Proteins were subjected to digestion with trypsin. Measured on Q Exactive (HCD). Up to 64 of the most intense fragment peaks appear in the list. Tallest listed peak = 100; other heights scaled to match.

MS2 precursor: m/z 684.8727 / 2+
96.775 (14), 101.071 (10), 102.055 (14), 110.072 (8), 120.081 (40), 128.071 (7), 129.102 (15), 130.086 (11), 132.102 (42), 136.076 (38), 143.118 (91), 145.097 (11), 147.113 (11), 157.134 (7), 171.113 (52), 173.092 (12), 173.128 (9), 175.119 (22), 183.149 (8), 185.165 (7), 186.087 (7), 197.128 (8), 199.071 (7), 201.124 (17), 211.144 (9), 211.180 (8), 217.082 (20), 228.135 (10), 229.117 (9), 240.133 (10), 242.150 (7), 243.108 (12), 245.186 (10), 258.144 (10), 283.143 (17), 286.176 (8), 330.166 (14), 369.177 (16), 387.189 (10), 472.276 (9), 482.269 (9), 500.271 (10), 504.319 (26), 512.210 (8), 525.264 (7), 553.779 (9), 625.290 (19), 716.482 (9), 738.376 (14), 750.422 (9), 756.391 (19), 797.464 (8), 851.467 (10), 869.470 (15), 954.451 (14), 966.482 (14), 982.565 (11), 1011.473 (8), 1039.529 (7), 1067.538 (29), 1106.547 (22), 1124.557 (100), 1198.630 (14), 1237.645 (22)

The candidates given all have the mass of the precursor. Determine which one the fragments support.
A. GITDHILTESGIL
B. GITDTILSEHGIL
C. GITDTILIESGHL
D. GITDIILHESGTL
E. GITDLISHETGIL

Answer: E, GITDLISHETGIL. Matched fragment ions of the b and y series: 11 for A, 9 for B, 6 for C, 9 for D and 13 for E.

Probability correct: 0.99
Labelled peaks: 132.102 -> y(1) +L, 245.186 -> y(2) +I, 756.391 -> y(7), 869.470 -> y(8) +I, 982.565 -> y(9) +L, 1198.630 -> y(11) +TD, 171.113 -> b(2) +GI, 387.189 -> b(4) +TD, 500.271 -> b(5) +L, 966.482 -> b(9), 1067.538 -> b(10) +T, 1124.557 -> b(11) +G, 1237.645 -> b(12) +I, 738.376 -> y(7)-H2O, 851.467 -> y(8)-H2O, 369.177 -> b(4)-H2O, 525.264 -> b(10)-H2O^2, 1106.547 -> b(11)-H2O, 553.779 -> b(11)-H2O^2, 143.118 -> a(2), 472.276 -> a(5), 1039.529 -> a(10), 173.128 -> internal-IS-CO, 199.071 -> internal-TD-H2O, 201.124 -> internal-IS, 217.082 -> internal-TD, 229.117 -> internal-DL, 330.166 -> internal-ITD, 102.055 -> imm E, 110.072 -> imm H